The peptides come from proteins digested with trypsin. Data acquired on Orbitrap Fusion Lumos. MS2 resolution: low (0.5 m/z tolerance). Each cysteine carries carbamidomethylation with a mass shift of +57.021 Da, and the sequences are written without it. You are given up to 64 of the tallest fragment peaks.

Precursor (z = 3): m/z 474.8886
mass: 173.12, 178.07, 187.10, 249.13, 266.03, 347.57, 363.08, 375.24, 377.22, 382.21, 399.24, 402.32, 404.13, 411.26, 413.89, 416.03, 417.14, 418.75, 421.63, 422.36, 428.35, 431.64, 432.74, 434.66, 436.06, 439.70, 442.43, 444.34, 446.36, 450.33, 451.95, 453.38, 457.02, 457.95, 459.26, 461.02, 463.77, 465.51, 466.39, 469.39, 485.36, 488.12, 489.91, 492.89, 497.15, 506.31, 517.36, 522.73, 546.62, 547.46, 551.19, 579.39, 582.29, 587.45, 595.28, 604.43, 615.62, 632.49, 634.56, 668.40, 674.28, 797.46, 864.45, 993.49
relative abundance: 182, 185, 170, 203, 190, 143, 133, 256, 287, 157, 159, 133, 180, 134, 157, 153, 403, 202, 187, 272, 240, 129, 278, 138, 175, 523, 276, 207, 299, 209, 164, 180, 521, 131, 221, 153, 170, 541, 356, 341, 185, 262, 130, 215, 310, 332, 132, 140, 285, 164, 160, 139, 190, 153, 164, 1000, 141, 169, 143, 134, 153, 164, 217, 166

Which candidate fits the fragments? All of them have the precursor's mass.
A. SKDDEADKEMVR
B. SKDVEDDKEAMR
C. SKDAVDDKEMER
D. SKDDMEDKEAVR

Option B, SKDVEDDKEAMR.

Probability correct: 0.99
Explained peaks:
377.22 y3
506.31 y4
634.56 y5
375.24 y6++
864.45 y7
432.74 y7++
993.49 y8
497.15 y8++
604.43 y10++
668.40 y11++
674.28 b6
459.26 b8++
417.14 b11+++